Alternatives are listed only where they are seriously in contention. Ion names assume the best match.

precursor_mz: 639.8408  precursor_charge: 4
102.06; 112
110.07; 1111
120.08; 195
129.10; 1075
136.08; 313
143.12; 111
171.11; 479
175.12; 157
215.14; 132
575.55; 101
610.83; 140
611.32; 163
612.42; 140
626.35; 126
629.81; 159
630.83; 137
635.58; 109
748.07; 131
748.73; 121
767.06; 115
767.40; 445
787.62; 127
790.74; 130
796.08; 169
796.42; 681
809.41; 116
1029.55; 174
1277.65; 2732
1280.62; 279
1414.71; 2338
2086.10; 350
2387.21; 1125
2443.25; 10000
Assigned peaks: y1 at 175.12, y13^2 at 610.83, y14 at 1277.65, y15 at 1414.71, y21 at 2086.10, y23^3 at 748.07, y24^3 at 767.06, y25^3 at 796.08, y26 at 2443.25, b2 at 171.11, b11 at 1029.55, a2 at 143.12, prec-NH3^4 at 635.58, imm. H at 110.07, imm. F at 120.08
Top candidate: IGSGGVFRAPSIHGGSGGR(me)GVSVSSTR
Assignment confidence: very weak, 30%

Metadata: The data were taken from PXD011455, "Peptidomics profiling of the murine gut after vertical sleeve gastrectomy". The sample analysed here came from Mus musculus. Sample conditions: extract: 80% acetonitrile supernatant, HLB solid phase extraction, reduced and alkylated peptides. The proteins were cleaved with trypsin. Instrument = Q Exactive.